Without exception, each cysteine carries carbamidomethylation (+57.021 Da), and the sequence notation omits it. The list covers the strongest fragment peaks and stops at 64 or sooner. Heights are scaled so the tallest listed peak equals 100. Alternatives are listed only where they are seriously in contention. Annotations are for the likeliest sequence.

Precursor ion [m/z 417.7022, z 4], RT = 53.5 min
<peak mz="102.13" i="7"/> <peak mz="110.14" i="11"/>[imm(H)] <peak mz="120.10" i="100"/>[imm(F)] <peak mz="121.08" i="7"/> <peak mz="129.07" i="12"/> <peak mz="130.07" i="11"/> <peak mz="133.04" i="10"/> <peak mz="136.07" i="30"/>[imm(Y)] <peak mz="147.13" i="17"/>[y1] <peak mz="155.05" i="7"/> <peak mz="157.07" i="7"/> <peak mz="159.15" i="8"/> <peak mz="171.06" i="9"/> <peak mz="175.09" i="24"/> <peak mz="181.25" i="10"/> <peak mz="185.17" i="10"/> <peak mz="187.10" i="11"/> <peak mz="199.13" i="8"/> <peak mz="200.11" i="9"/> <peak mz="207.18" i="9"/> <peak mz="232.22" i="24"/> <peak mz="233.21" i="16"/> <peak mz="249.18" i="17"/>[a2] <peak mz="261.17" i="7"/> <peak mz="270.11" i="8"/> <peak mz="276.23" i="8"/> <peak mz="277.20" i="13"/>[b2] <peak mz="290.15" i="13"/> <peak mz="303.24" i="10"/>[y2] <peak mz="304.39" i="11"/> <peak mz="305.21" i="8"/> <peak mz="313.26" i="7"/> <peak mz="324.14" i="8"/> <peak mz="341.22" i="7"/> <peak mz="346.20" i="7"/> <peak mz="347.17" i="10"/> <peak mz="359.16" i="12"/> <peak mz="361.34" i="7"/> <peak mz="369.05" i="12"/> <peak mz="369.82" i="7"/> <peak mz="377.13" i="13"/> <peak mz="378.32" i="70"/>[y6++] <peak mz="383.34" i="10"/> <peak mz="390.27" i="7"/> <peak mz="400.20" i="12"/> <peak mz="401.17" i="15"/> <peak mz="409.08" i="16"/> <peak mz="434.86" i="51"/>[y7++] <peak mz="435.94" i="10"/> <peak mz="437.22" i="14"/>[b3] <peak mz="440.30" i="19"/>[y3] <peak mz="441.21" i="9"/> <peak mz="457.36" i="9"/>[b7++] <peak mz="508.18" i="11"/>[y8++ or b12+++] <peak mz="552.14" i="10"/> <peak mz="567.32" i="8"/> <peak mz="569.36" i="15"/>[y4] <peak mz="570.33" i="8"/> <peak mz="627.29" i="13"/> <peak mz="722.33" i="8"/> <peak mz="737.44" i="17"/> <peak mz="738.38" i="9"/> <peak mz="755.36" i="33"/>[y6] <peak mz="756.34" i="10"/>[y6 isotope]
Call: IYCESFLGEEHRK (confidence 0.99)
PTMs: only the fixed ones
Elemental formula: C73H110N20O23S
Calculated mass: 1666.7773 Da
Error: +1.4 ppm
Bonds covered: 8 of 12
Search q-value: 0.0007
Neutral mass: 1666.780 Da

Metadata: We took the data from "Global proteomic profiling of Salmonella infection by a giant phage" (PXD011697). Derived from Salmonella phage SPN3US. Protein cleavage by trypsin. Instrument used: Orbitrap Fusion Lumos. Low-resolution MS/MS; allow 0.5 m/z on fragment masses.